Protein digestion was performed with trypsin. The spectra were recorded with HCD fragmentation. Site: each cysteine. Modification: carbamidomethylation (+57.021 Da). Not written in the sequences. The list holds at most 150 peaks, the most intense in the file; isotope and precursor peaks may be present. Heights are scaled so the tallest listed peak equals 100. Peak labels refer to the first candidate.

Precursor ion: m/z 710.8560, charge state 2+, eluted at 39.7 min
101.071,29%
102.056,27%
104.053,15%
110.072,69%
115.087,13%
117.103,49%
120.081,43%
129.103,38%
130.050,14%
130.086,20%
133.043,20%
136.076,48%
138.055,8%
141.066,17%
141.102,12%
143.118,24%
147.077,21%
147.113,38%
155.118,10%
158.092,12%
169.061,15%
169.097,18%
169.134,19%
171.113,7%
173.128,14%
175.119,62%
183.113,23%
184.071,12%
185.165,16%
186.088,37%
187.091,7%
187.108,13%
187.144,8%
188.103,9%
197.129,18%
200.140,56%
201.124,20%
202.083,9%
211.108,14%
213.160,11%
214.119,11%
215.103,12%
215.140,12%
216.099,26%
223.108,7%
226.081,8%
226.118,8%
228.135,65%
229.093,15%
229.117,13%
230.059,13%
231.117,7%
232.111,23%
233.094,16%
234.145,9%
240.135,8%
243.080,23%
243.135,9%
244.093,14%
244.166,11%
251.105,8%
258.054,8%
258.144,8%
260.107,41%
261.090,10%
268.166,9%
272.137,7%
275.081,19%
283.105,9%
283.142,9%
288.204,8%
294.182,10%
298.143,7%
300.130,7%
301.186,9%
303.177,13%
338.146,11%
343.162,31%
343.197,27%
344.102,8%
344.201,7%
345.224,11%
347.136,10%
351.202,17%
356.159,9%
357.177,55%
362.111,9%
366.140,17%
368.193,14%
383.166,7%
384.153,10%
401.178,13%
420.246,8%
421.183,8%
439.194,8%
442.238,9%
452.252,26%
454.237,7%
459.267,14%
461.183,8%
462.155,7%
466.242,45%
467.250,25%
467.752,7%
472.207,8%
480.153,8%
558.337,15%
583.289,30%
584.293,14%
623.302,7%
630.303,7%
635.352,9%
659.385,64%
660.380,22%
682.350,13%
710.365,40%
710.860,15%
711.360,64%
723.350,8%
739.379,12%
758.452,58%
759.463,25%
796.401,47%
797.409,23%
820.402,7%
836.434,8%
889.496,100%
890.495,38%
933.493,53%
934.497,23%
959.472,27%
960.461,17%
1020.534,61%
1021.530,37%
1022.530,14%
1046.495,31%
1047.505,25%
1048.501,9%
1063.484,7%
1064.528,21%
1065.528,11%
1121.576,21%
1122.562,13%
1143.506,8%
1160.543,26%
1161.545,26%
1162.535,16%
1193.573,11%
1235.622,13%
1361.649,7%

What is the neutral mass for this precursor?
That works out to 1419.697 Da: (m/z − 1.00728) × 2.

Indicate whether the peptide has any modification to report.
No, none to report.

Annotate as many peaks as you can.
889.496 y8, 659.385 y6, 175.119 y1, 1020.534 y9, 758.452 y7, 890.495 y8 isotope, 186.088 b2, 1021.530 y9 isotope, 759.463 y7 isotope, 1121.576 y10, 710.860 parent++, 558.337 y5, 169.061 b2-NH3, 104.053 imm M, 1022.530 y9 2nd isotope, 459.267 y4, 401.178 b4, 1235.622 y11, 158.092 a2, 345.224 y3, 347.136 NTM internal, 384.153 b4-NH3, 283.105 b3-NH3, 442.238 y4-NH3, 288.204 y2, 187.091 b2 isotope, 300.130 b3, 383.166 b4-H2O, 272.137 a3

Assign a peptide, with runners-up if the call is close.
ANNTMMVTVNGIR 0.99
Probable second peptide in the scan: VCNSYGGVMTGFK, charge 2, m/z 710.33; its peaks: 147.113 y1, 260.107 b2, 294.182 y2, 351.202 y3, 452.252 y4, 461.183 b4, 583.289 y5, 739.379 y7, 796.401 y8, 959.472 y9, 1046.495 y10, 1160.543 y11